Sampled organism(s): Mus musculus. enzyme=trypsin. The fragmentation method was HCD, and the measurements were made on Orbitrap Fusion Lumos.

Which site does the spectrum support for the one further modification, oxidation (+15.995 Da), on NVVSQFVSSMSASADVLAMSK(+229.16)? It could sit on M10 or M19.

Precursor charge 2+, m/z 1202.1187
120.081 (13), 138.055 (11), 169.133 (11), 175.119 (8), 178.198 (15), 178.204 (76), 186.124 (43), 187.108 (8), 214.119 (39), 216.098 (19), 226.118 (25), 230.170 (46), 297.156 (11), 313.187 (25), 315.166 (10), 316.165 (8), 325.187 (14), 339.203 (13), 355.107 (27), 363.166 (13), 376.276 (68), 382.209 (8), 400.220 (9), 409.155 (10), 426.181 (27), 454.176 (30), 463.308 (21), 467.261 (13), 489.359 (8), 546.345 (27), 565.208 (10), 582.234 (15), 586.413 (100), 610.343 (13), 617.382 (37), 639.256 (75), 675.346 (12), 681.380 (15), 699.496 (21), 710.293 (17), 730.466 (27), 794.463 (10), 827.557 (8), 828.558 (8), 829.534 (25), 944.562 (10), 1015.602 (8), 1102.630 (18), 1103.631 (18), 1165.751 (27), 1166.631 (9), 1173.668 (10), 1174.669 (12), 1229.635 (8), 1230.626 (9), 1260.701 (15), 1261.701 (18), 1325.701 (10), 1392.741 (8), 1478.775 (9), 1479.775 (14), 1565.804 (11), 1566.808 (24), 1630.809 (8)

The residue carrying it is M19: NVVSQFVSSMSASADVLAM(+15.99)SK(+229.16). On the basis of y3 at 610.343, y4 at 681.380 and y5 at 794.463, the site that fits is M19, not M10.

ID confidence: good, 90%
Fragment matches: {"F immonium": 120.081, "a2": 186.124, "b2": 214.119, "whole tag": 230.170, "internal VSQ-H2O": 297.156, "b3": 313.187, "internal VSQ": 315.166, "internal SQF": 363.166, "y1": 376.276, "b4-H2O": 382.209, "b4": 400.220, "y2": 463.308, "y3-CH4SO": 546.345, "y3": 610.343, "y4-CH4SO": 617.382, "b6": 675.346, "y4": 681.380, "y5-CH4SO": 730.466, "y5": 794.463, "y6-CH4SO": 829.534, "y7-CH4SO": 944.562, "y8-CH4SO": 1015.602, "y9-CH4SO": 1102.630, "y9-CH4SO isotope": 1103.631, "y9": 1166.631, "y10-CH4SO": 1173.668, "y10-CH4SO isotope": 1174.669, "y11-CH4SO": 1260.701, "y11-CH4SO isotope": 1261.701, "y13-CH4SO": 1478.775, "y13-CH4SO isotope": 1479.775, "y14-CH4SO": 1565.804}